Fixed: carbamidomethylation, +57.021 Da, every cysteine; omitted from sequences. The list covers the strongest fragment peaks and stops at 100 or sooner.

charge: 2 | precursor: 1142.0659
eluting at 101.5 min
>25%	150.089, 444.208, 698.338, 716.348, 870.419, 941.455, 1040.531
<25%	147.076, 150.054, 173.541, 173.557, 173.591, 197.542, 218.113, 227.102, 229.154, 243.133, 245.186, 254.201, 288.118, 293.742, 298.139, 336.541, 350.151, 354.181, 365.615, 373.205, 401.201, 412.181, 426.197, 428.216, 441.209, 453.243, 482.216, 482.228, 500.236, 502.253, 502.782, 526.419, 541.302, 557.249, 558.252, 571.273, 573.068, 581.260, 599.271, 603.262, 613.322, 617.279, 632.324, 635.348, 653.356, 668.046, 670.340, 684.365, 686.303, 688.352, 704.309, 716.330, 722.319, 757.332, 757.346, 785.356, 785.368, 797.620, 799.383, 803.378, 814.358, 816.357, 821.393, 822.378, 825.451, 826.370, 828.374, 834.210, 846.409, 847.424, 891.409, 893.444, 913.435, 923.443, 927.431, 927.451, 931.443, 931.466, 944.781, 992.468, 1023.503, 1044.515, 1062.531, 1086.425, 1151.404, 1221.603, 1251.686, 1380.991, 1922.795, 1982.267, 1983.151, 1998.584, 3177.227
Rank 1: GPAGAVTVGNSVVAAGSTASANPEAQ, probability 0.80
Precursor neutral mass: 2282.117 Da
Peak assignments: 147.08: y1, 218.11: y2, 354.18: b5, 426.20: y4-H2O, 444.21: y4, 453.24: b6, 558.25: y5, 635.35: b8-H2O, 653.36: b8, 716.33: y7, 893.44: b11-H2O, 1251.69: b15

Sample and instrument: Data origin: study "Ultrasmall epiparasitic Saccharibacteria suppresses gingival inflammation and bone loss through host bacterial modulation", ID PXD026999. Taxonomy: Schaalia odontolytica. Recorded for this sample: material: cell wall; medium: brain heart infusion (BHI) broth; time: 24 h growth; extract: mutanolysin-released cell wall proteins. Enzyme used for proteolysis: trypsin. Run on Orbitrap Fusion.